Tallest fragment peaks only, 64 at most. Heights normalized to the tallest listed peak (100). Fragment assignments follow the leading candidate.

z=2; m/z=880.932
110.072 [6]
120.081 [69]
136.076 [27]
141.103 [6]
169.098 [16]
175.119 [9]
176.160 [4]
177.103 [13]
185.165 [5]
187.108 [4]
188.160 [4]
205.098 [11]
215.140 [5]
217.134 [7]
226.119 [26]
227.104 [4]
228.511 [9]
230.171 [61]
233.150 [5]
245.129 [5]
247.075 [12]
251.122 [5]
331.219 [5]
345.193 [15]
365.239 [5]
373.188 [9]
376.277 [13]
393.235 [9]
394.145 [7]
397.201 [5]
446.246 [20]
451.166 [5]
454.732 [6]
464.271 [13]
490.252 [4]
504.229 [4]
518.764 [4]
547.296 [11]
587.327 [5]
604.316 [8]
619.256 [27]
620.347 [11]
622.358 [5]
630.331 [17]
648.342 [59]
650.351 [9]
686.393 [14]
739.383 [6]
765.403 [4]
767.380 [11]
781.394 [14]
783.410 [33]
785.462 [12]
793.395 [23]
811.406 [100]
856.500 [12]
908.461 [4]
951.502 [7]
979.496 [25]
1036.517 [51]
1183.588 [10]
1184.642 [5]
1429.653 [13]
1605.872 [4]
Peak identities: 233.150 y2, 331.219 b1, 446.246 b2, 547.296 b3, 648.342 b4, 811.406 b5, 908.461 b6, 979.496 b7, 1036.517 b8, 1183.588 b9, 1429.653 b11, 215.140 y2-H2O, 630.331 b4-H2O, 793.395 b5-H2O, 620.347 a4, 783.410 a5, 951.502 a7, 141.103 internal PA-CO, 169.098 internal PA, 177.103 internal GF-CO, 205.098 internal GF, 226.119 internal PAG, 247.075 internal MD, 373.188 internal PAGF, 394.145 internal FMD, 451.166 internal GFMD, 504.229 internal PAGFM, 619.256 internal PAGFMD, 120.081 imm F, 136.076 imm Y, 230.171 cleaved tag
Peptide candidates:
1. [TMT6plex]-TDTTYPAGFMDVIT (99%)
Molecular formula: C76[13C]4H122N15[15N]O26S
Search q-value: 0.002
Protein: Small ribosomal subunit protein eS4B (RPS4B, P0CX36)
Residues: 78-91
Precursor neutral mass: 1759.849 Da

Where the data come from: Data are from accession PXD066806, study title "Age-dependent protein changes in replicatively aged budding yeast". This sample is of Saccharomyces cerevisiae origin. Sample conditions: strain: BY4743 (diploid); material: isolated nuclei. Protein cleavage by trypsin. Note that the instrument was Q Exactive.